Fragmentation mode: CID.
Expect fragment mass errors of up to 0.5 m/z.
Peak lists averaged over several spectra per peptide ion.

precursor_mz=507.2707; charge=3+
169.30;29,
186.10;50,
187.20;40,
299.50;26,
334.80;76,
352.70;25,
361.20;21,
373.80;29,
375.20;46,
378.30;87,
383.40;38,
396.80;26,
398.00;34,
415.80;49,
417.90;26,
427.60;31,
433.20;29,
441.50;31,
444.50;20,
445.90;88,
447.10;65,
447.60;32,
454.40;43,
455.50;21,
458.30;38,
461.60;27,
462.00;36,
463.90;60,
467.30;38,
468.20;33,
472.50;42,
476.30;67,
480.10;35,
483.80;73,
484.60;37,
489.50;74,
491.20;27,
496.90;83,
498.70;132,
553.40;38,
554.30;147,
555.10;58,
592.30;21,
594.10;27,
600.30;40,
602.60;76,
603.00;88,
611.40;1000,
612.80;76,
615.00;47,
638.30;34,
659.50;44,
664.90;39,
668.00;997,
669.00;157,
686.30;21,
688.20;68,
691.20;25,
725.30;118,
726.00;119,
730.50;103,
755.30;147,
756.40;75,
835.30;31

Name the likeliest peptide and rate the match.
#1 ANINRPVSGPTHEK 0.99

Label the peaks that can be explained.
755.30 [y7] | 378.30 [y7++] | 668.00 [y12++] | 445.90 [y12+++] | 725.30 [y13++] | 186.10 [b2] | 554.30 [y10++ or b11++] | 611.40 [y5 or y11++] | 756.40 [y7 13C]

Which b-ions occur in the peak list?
b2.

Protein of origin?
Disulfide-bond oxidoreductase YghU (yghU, Q46845), residues 23 to 36.